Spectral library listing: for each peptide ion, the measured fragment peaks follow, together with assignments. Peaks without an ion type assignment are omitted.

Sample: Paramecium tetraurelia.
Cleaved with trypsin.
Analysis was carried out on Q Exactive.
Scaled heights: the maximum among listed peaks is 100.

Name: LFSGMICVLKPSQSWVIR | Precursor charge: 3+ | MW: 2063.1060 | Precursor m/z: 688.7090
104.054,9 (Imm-M);
120.082,42 (Imm-F);
159.093,1 (Imm-W);
175.120,4 (y1);
233.165,39 (a2);
242.187,6 (int. LK);
261.159,10 (b2);
271.180,1 (y2-NH3);
274.118,1 (int. SW);
276.101,7 (int. SGM);
292.130,1 (int. FSG);
316.170,5 (int. ICV);
389.186,4 (int. SGMI);
405.164,3 (int. GMIC);
486.769,4 (y8++);
550.816,8 (y9++);
660.378,1 (y5);
708.396,4 (y12++);
764.941,6 (y13++);
875.468,3 (y7);
902.484,27 (y16++);
954.500,1 (y8-H2O);
972.526,100 (y8);
976.013,6 (y17++);
1100.621,25 (y9);
1213.706,18 (y10);
1312.778,2 (y11);
1415.781,12 (y12)
//
Reliability: near certain, 99%